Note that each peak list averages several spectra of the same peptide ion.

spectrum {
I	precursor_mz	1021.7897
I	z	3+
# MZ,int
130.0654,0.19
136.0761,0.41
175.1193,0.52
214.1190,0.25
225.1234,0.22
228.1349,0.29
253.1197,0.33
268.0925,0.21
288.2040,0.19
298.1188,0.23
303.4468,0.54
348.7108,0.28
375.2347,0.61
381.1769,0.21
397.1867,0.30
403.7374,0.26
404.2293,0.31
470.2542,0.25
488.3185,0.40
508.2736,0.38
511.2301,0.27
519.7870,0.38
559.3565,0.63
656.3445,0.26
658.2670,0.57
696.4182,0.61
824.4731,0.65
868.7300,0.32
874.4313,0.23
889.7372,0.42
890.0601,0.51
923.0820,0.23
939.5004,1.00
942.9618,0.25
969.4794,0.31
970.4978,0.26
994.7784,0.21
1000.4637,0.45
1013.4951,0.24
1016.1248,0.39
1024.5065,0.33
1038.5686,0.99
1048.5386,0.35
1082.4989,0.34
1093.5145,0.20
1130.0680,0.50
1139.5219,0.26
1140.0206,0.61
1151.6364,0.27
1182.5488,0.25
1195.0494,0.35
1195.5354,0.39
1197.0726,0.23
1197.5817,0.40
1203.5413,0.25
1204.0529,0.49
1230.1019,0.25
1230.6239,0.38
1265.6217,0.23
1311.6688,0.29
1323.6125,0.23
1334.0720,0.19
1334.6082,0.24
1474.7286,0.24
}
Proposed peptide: Q(-17.03)WVNM(+15.99)QDDYHC(+57.02)IYC(+57.02)IVDQHAITVR
Estimated probability: 99%
Mods: cyclisation to pyroglutamate on Q1, oxidation on M5, carbamidomethylation on C11 and carbamidomethylation on C14; Chemical formula: C133H195N37O41S3; Calculated monoisotopic mass: 3062.3473 Da; Explained intensity: 59%; Source protein: Tryptophan--tRNA ligase (trpS, P00954); Position in protein: 27-50; Taxon: Escherichia coli
Annotated peaks: y1 175.12; y3 375.23; y4 488.32; y5 559.36; y6 696.42; y6^2 348.71; y7 824.47; y8 939.50; y8^2 470.25; y9 1038.57; y9^2 519.79; y11^2 656.34; y14^2 874.43; y15^2 942.96; y18^2 1139.52; y19^2 1203.54; y21^3 889.74; b2 298.12; b3 397.19; b4 511.23; b5 658.27; y7-H2O^2 403.74; y7-NH3^2 404.23; y19-NH3^2 1195.05; parent-CH4SO^3 1000.46; int. VN 214.12; immonium Y 136.08; y21^3 M+1 890.06; y18^2 M+1 1140.02; y19-NH3^2 M+1 1195.54; y19^2 M+1 1204.05

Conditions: Sample organism: Escherichia coli. Frag. method: HCD.